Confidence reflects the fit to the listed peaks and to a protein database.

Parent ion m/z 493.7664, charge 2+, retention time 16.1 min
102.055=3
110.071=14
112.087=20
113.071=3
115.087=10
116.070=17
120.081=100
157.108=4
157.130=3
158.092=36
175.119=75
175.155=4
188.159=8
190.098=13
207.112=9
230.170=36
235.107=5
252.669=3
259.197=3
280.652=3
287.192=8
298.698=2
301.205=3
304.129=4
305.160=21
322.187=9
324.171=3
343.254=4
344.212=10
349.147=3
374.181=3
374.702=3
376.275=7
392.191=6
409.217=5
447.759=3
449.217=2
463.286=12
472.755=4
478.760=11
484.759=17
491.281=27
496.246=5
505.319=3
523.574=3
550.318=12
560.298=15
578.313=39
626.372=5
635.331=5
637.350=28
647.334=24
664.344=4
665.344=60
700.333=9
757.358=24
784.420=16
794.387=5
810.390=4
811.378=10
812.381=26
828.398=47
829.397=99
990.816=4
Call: (tmt)-GGFSSFR (99%)
PTMs: a TMT 6/10/11-plex tag on the N-terminus | Formula: C42[13C]4H68N11[15N]O12 | Calculated mass: 985.5184 Da | Bonds covered: 6 of 6
Fragment assignments:
112.087 → immonium R-NH3
120.081 → immonium F
157.108 → y(1)-H2O
158.092 → y(1)-NH3
175.119 → y(1)
207.112 → int(FS-CO)
230.170 → intact tag
235.107 → int(FS)
259.197 → a(1)
287.192 → b(1)
305.160 → y(2)-NH3
322.187 → y(2)
344.212 → b(2)
392.191 → y(3)-NH3
409.217 → y(3)
463.286 → a(3)
484.759 → parent-H2O(2+)
491.281 → b(3)
496.246 → y(4)
550.318 → a(4)
560.298 → b(4)-H2O
578.313 → b(4)
637.350 → a(5)
647.334 → b(5)-H2O
665.344 → b(5)
700.333 → y(6)

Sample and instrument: Taxonomy: Gallus gallus. Recorded for this sample: strain: specific-pathogen-free chicken; material: bursa of Fabricius; fraction: 5. Digestion enzyme: trypsin. Spectra were recorded on Q Exactive Plus using HCD fragmentation.